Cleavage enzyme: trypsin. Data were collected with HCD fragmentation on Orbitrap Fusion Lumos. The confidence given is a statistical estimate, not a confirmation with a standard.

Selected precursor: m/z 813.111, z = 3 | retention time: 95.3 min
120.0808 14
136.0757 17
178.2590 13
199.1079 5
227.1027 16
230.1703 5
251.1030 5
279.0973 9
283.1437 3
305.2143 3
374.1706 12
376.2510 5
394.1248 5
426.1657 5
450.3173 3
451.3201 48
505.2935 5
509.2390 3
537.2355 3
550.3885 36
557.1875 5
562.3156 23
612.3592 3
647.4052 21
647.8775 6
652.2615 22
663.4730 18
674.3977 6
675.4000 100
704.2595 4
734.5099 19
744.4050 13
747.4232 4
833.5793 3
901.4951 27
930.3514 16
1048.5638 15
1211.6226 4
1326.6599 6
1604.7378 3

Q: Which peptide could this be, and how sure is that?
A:
  [+304.2071]-AEGIPEFYDYDVALVK[+304.2071], probability 99%

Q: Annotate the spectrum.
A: 120.08 -> immonium F, 136.08 -> immonium Y, 199.11 -> int PE-CO, 227.10 -> int PE, 251.10 -> int YD-CO, 279.10 -> int YD, 305.21 -> cleaved tag, 374.17 -> int PEF, 376.25 -> b_1, 394.12 -> int DYD, 426.17 -> int FYD, 451.32 -> y_1, 505.29 -> b_2, 537.24 -> int PEFY, 550.39 -> y_2, 557.19 -> int YDYD, 562.32 -> b_3, 647.41 -> a_4, 652.26 -> int PEFYD, 663.47 -> y_3, 675.40 -> b_4, 734.51 -> y_4, 833.58 -> y_5, 901.50 -> b_6, 1048.56 -> b_7, 1211.62 -> b_8, 1326.66 -> b_9, 1604.74 -> b_11

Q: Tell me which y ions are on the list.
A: y1, y2, y3, y4 and y5.